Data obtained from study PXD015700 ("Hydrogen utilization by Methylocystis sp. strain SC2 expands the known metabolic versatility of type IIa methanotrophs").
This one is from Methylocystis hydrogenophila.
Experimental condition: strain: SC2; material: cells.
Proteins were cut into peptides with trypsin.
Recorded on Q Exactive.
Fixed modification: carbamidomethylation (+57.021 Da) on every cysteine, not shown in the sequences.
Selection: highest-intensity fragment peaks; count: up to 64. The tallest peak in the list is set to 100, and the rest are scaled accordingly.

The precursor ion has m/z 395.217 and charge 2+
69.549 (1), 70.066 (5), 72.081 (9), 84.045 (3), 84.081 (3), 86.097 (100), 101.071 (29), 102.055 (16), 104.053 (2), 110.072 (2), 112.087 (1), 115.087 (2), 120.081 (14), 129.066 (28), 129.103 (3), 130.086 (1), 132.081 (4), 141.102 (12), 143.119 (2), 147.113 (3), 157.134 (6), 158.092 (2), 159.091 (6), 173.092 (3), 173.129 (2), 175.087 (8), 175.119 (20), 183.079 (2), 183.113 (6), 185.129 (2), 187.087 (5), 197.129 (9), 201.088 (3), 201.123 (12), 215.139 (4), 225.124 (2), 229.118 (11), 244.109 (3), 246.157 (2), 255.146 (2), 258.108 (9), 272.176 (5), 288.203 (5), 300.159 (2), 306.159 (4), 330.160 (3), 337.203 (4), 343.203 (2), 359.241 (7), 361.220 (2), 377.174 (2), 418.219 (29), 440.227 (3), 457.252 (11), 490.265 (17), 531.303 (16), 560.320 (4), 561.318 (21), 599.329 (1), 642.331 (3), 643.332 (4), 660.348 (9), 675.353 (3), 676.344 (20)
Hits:
- LDAMLAR (confidence 0.98)
Elemental formula: C33H60N10O10S
Calculated mass: 788.4215 Da
Explained intensity: 38%
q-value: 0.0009
Neutral mass: 788.419 Da
Matched peaks:
69.549 1 ?
70.066 5 ?
72.081 9 ?
84.045 3 ?
84.081 3 ?
86.097 100 imm(L/I)
101.071 29 ?
102.055 16 ?
104.053 2 imm(M)
110.072 2 ?
112.087 1 imm(R-NH3)
115.087 2 ?
120.081 14 ?
129.066 28 ?
129.103 3 ?
130.086 1 ?
132.081 4 ?
141.102 12 ?
143.119 2 ?
147.113 3 ?
157.134 6 ?
158.092 2 y1-NH3
159.091 6 ?
173.092 3 ?
173.129 2 ?
175.087 8 ?
175.119 20 y1
183.079 2 ?
183.113 6 ?
185.129 2 ?
187.087 5 ?
197.129 9 ?
201.088 3 ?
201.123 12 a2
215.139 4 ?
225.124 2 ?
229.118 11 b2
244.109 3 ?
246.157 2 y2
255.146 2 ?
258.108 9 ?
272.176 5 ?
288.203 5 ?
300.159 2 b3
306.159 4 ?
330.160 3 y6-NH3^2+
337.203 4 ?
343.203 2 ?
359.241 7 y3
361.220 2 ?
377.174 2 ?
418.219 29 ?
440.227 3 ?
457.252 11 ?
490.265 17 ?
531.303 16 ?
560.320 4 ?
561.318 21 y5
599.329 1 ?
642.331 3 ?
643.332 4 ?
660.348 9 ?
675.353 3 ?
676.344 20 y6
Probably mixed in: GAEIGWR (2+, m/z 394.71): b2 129.07, b3 258.11, y3 418.22, y4 531.30, y5 660.35